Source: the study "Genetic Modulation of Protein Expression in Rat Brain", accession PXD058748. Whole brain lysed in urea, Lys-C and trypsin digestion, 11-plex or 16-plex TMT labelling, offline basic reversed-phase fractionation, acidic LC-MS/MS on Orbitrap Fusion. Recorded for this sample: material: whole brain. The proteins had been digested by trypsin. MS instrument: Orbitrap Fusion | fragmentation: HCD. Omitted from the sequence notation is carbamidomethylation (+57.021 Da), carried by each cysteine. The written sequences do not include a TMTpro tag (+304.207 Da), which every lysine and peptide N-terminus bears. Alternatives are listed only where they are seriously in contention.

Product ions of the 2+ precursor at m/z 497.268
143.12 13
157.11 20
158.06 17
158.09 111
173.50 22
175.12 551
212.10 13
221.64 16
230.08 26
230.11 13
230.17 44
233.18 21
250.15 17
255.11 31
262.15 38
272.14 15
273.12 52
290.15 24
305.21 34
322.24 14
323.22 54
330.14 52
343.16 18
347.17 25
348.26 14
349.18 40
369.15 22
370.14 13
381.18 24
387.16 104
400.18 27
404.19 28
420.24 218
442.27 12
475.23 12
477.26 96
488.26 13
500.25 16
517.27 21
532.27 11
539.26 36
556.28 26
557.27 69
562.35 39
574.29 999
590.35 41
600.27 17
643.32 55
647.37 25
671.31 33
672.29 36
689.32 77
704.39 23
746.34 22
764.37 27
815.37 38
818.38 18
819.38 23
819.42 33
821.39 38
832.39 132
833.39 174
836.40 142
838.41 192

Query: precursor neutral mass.
That works out to 992.521 Da: (m/z − 1.00728) × 2.

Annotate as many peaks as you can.
574.29 [y6+]; 175.12 [y1+]; 420.24 [b1+]; 158.09 [y1-NH3+]; 387.16 [y4-NH3+]; 477.26 [b2+]; 557.27 [y6-NH3+]; 273.12 [y2-NH3+]; 330.14 [y3-NH3+]; 590.35 [b3+]; 562.35 [a3+]; 305.21 [cleaved tag]; 819.42 [b6+]; 404.19 [y4+]; 230.08 [internal GGD]; 556.28 [y6-H2O+]; 347.17 [y3+]; 647.37 [b4+]; 290.15 [y2+]; 704.39 [b5+]; 517.27 [y5+]; 157.11 [y1-H2O+]; 343.16 [internal LGGD]; 500.25 [y5-NH3+]; 272.14 [y2-H2O+]; 488.26 [prec-H2O++]

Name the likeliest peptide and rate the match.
{"DGLGGDR": "confident, 98%"}

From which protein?
Metabotropic glycine receptor (Gpr158, D4A6L0), residues 254 to 260; it is shared, with other genes numbering 1.